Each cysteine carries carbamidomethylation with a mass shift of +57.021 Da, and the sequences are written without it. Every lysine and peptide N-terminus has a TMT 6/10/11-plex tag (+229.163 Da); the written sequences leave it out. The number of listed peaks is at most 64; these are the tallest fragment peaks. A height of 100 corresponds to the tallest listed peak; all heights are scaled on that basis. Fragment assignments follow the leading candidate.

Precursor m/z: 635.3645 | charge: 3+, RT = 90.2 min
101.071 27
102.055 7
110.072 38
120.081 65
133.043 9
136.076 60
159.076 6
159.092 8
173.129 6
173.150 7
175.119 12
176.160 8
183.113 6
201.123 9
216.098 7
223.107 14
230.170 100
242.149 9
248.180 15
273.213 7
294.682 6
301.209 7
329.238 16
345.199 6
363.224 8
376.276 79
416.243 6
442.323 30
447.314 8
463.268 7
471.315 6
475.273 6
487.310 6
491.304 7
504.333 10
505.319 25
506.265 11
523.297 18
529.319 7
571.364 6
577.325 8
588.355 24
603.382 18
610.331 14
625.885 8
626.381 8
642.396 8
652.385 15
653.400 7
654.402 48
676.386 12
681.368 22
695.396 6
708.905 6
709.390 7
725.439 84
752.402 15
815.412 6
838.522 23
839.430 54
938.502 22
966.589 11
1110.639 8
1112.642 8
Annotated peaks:
mz,ion
175.12,y1
523.30,y5
610.33,y6
681.37,y7
752.40,y8
839.43,y9
938.50,y10
329.24,b1
442.32,b2
654.40,b4
725.44,b5
838.52,b6
966.59,b7
101.07,imm. Q
230.17,cleaved tag
Assignment: VLPDALQVSAASPPGPR
How sure: 0.99
Close rivals: -
Mods: only the fixed ones
Chemical formula: C82[13C]4H143N22[15N]O25
Calculated monoisotopic mass: 1903.0730 Da
Intensity explained: 44%
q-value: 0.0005
Protein match: Immunoglobulin superfamily member 8 (IGSF8, A0A8P0PAG0)
Protein positions: 439-455
Organism: Canis lupus
Residues whose order the peaks leave open: P3-D4, P13-P16

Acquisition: Sampled organism(s): Canis lupus familiaris. Sample conditions: material: cerebrospinal fluid. Proteolysis: trypsin. The instrument was Q Exactive Plus.